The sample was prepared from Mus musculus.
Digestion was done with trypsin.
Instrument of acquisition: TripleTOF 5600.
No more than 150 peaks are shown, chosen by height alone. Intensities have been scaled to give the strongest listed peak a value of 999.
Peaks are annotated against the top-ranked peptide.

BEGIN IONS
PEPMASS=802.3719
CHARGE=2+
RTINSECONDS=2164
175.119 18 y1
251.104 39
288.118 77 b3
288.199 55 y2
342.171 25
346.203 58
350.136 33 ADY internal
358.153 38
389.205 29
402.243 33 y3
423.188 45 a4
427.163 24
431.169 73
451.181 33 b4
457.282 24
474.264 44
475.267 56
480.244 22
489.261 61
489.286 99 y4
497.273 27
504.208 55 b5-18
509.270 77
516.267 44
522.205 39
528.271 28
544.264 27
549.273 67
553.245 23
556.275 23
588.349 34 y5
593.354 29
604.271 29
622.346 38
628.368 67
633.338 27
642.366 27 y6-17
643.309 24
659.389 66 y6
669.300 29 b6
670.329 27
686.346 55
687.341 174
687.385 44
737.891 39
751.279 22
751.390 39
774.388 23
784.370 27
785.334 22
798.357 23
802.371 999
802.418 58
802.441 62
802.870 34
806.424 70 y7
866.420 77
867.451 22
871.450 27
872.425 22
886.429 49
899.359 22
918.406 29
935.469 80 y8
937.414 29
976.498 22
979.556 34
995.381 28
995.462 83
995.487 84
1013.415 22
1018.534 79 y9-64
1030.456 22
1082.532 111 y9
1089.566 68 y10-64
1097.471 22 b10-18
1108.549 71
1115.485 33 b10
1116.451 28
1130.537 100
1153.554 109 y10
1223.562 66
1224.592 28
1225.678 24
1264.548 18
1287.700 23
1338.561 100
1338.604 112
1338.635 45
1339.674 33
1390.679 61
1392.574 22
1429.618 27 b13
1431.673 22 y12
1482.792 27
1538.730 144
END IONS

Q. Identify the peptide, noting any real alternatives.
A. TADYAFEM(ox)AVSNIR
Match confidence: 99%

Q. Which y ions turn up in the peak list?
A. y1, y2, y3, y4, y5, y6, y7, y8, y9, y10 and y12.

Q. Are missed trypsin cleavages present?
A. None present.

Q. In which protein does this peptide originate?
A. Hydroxyacid-oxoacid transhydrogenase, mitochondrial (Adhfe1, Q8R0N6), residues 40 to 53.